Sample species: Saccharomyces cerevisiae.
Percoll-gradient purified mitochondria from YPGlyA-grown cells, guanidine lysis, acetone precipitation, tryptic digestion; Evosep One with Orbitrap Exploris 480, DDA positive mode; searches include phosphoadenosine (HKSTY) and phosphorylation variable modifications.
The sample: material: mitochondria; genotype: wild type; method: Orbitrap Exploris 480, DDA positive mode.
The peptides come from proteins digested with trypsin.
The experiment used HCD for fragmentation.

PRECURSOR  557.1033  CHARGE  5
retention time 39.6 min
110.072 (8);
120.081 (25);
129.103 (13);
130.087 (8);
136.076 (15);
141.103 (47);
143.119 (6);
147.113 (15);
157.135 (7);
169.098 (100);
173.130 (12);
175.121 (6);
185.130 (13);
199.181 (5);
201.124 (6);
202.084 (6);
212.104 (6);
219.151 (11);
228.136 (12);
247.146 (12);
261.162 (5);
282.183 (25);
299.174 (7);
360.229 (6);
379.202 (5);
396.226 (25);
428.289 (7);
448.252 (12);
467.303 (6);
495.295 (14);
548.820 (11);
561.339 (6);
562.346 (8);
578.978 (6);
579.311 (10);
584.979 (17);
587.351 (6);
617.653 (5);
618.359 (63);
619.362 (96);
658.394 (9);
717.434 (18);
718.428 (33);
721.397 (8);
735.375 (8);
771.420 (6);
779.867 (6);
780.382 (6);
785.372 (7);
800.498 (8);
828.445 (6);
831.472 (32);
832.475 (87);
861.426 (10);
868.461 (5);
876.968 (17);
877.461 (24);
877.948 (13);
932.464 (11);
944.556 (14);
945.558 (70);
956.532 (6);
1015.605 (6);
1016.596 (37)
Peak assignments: 147.113 y1, 428.289 y4, 800.498 y8, 771.420 y14^2, 828.445 y15^2, 876.968 y16^2, 584.979 y16^3, 247.146 b2, 360.229 b3, 587.351 b5, 658.394 b6, 129.103 y1-18, 130.087 y1-17, 868.461 y16-17^2, 219.151 a2, 110.072 H immonium, 120.081 F immonium, 877.461 y16^2+i
Proposed peptides:
* VFLLNAVASNPNTTQHHHTIASPALK (90%)
Modified residues: none
Formula: C124H197N37O36
Calculated monoisotopic mass: 2780.4722 Da
Explained intensity: 18%
Bond coverage: 10 of 25
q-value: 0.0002
Protein match: Sigma-like sequence protein 1, mitochondrial (SLS1, P42900)
Position in protein: 293-318
Observed mass: 2780.480 Da